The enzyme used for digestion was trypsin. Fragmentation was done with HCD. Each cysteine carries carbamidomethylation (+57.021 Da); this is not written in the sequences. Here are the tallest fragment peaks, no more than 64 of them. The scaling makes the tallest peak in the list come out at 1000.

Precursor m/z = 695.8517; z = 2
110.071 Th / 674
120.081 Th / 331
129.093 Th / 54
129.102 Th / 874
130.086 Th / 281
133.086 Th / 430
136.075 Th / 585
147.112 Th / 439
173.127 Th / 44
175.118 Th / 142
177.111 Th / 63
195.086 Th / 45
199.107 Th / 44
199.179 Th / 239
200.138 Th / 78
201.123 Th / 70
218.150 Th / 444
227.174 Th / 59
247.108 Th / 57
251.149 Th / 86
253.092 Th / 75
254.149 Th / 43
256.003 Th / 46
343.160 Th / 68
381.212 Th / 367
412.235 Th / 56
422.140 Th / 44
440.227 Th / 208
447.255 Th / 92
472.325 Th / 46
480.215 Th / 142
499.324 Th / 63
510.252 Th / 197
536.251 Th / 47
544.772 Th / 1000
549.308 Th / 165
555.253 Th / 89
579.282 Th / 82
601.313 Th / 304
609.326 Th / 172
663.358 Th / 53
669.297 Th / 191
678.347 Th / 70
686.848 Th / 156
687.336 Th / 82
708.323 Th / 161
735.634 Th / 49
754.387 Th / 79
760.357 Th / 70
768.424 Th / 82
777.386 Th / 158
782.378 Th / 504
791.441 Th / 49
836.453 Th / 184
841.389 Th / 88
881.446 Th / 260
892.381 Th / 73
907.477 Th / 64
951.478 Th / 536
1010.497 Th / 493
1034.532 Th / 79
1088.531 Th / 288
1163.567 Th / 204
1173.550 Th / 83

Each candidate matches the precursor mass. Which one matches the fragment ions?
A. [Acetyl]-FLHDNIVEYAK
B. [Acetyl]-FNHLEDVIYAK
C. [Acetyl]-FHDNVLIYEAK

(A)
Matching the b and y ions to the spectrum gives 17 for A, 6 for B and 6 for C.

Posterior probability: 0.99
Marked peaks: 147.112 = y1, 218.150 = y2, 381.212 = y3, 510.252 = y4, 609.326 = y5, 836.453 = y7, 951.478 = y8, 1088.531 = y9, 544.772 = y9++, 601.313 = y10++, 440.227 = b3, 555.253 = b4, 669.297 = b5, 782.378 = b6, 881.446 = b7, 1010.497 = b8, 1173.550 = b9, 129.102 = y1-H2O, 130.086 = y1-NH3, 200.138 = y2-H2O, 201.123 = y2-NH3, 536.251 = y9-NH3++, 412.235 = a3, 754.387 = a6, 686.848 = precursor-H2O++, 687.336 = precursor-NH3++, 251.149 = internal-LH, 253.092 = internal-HD, 343.160 = internal-DNI, 480.215 = internal-LHDN, 110.071 = immonium H, 120.081 = immonium F, 136.075 = immonium Y